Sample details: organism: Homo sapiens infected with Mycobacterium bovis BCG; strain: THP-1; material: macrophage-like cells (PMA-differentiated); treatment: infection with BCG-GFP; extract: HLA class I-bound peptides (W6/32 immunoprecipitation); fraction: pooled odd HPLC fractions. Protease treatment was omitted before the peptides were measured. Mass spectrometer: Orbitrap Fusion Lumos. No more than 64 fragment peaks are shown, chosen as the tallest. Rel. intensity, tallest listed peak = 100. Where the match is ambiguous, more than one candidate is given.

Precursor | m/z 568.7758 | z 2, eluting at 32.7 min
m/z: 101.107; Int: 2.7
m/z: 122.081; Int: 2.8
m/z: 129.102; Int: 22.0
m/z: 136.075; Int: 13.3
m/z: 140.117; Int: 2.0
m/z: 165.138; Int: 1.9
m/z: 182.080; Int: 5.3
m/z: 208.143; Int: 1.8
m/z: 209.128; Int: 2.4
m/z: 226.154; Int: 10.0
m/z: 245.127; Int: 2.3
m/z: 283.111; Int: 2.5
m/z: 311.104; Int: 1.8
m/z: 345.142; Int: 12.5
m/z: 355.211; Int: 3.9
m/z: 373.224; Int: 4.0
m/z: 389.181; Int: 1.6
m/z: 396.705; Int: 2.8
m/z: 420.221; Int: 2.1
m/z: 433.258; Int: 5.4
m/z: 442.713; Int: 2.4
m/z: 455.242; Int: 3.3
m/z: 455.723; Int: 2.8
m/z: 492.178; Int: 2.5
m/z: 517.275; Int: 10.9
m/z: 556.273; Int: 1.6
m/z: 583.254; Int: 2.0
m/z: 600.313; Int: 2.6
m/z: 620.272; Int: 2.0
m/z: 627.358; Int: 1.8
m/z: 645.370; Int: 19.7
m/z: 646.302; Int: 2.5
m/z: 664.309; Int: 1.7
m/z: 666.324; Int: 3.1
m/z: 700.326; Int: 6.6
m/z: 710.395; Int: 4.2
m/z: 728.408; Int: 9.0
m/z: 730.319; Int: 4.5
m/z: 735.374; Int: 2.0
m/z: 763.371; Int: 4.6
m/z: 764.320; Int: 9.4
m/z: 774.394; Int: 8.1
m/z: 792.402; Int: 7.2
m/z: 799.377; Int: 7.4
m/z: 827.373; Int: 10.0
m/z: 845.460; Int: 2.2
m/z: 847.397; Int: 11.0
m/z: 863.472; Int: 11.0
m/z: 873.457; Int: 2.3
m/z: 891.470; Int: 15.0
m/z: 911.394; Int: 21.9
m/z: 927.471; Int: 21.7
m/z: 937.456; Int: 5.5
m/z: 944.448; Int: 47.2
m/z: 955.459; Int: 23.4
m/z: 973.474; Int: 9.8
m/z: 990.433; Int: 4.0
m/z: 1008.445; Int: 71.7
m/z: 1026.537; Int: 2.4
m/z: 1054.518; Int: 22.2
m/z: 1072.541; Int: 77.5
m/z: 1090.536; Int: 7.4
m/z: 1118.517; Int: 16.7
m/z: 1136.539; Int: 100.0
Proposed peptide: KPFGSKM(+15.99)YY
Certainty: secure, 99%
Mods: oxidation on M7
Formula: C54H77N11O14S
Calculated mass: 1135.5372 Da
Precursor error: -0.1 ppm
Explained intensity: 66%
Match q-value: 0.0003
Precursor neutral mass: 1135.537 Da
Peak identities: a1 = 101.107; Y immonium = 136.075; y1 = 182.080; b2-H2O = 208.143; b2-NH3 = 209.128; b2 = 226.154; y2 = 345.142; b3-H2O = 355.211; b3 = 373.224; internal PFGS = 389.181; b7^2 = 396.705; internal FGSK = 420.221; y3 = 492.178; b5 = 517.275; y4-CH4SO = 556.273; y4 = 620.272; b6-H2O = 627.358; b6 = 645.370; internal PFGSKM(+15.99) = 664.309; y6-CH4SO = 700.326; b7-CH4SO = 728.408; y6 = 764.320; b7-H2O = 774.394; b7 = 792.402; y7-CH4SO = 847.397; b8-CH4SO = 891.470; y7 = 911.394; a8 = 927.471; b8-H2O = 937.456; y8-CH4SO = 944.448; b8 = 955.459; y8-H2O = 990.433; y8 = 1008.445; parent = 1136.539